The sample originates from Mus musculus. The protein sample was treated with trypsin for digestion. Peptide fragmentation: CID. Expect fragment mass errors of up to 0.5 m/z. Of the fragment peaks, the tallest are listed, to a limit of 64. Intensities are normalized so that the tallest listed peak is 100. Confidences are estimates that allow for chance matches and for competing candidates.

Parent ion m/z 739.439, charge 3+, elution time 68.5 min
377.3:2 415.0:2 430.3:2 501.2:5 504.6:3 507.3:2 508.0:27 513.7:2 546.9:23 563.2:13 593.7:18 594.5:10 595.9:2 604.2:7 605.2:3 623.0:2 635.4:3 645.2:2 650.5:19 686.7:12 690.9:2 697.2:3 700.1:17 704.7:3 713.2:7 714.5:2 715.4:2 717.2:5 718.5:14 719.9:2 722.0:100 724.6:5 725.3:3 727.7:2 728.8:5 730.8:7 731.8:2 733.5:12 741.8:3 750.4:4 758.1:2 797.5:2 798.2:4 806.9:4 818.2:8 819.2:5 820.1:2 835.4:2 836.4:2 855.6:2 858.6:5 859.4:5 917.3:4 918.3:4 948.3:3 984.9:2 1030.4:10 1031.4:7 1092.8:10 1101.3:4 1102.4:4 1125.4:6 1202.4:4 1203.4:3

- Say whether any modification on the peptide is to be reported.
  Yes, specifically a TMT 6/10/11-plex tag on the N-terminus and a TMT 6/10/11-plex tag on K1.

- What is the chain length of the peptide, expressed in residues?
  18 residues in total.

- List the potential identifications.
  (+229.16)-K(+229.16)IGAADGDLVTLGTTIGR
Estimated probability: 99%

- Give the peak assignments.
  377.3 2 unassigned
415.0 2 unassigned
430.3 2 unassigned
501.2 5 unassigned
504.6 3 unassigned
507.3 2 unassigned
508.0 27 b6^2
513.7 2 unassigned
546.9 23 y5
563.2 13 unassigned
593.7 18 b8^2
594.5 10 unassigned
595.9 2 unassigned
604.2 7 y6
605.2 3 y6 M+1
623.0 2 unassigned
635.4 3 unassigned
645.2 2 unassigned
650.5 19 unassigned
686.7 12 unassigned
690.9 2 unassigned
697.2 3 unassigned
700.1 17 unassigned
704.7 3 unassigned
713.2 7 unassigned
714.5 2 unassigned
715.4 2 unassigned
717.2 5 y7
718.5 14 unassigned
719.9 2 unassigned
722.0 100 y15-NH3^2
724.6 5 unassigned
725.3 3 unassigned
727.7 2 unassigned
728.8 5 unassigned
730.8 7 unassigned
731.8 2 unassigned
733.5 12 p-H2O^3
741.8 3 unassigned
750.4 4 unassigned
758.1 2 unassigned
797.5 2 unassigned
798.2 4 unassigned
806.9 4 unassigned
818.2 8 y8
819.2 5 y8 M+1
820.1 2 unassigned
835.4 2 b13^2
836.4 2 unassigned
855.6 2 unassigned
858.6 5 unassigned
859.4 5 unassigned
917.3 4 y9
918.3 4 unassigned
948.3 3 unassigned
984.9 2 unassigned
1030.4 10 y10
1031.4 7 y10 M+1
1092.8 10 unassigned
1101.3 4 unassigned
1102.4 4 unassigned
1125.4 6 unassigned
1202.4 4 y12
1203.4 3 y12 M+1